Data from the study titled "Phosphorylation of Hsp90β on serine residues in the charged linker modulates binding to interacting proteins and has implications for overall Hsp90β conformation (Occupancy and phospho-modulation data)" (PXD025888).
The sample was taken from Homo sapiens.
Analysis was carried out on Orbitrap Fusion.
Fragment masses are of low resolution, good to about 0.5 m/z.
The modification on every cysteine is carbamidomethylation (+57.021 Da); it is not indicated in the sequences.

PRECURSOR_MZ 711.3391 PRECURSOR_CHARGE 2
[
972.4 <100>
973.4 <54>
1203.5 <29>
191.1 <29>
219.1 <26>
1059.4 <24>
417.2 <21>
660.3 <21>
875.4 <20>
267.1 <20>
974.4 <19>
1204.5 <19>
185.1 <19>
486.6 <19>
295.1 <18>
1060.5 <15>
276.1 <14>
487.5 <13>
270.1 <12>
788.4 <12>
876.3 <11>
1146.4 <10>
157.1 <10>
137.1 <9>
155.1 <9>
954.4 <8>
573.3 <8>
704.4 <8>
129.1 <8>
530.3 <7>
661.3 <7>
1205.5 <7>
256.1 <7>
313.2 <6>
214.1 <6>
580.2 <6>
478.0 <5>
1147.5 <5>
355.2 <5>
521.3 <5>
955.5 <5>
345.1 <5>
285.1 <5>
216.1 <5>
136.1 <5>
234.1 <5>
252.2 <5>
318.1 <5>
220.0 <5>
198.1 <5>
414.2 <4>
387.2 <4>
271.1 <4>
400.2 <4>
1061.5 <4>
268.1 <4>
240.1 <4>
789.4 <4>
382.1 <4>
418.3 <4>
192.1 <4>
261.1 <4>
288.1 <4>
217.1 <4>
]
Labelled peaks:
ion	m/z
y1	185.1
y2	256.1
y3	355.2
y5	573.3
y6	660.3
y7	788.4
y8	875.4
y9	972.4
y9^2	486.6
y10	1059.4
y11	1146.4
y12	1203.5
b2	219.1
b3	276.1
y9-H2O	954.4
b4-H2O	345.1
a2	191.1
y6+i	661.3
y7+i	789.4
y8+i	876.3
y9+i	973.4
y10+i	1060.5
y11+i	1147.5
y12+i	1204.5
Putative peptide: FAGSSPSQSSMVAR[Label:13C(6)15N(4)]
Assignment confidence: near certain
From protein: Interleukin-1 receptor-associated kinase 1 (IRAK1, P51617)
Protein positions: 367-380
Species: Homo sapiens
Precursor neutral mass: 1420.664 Da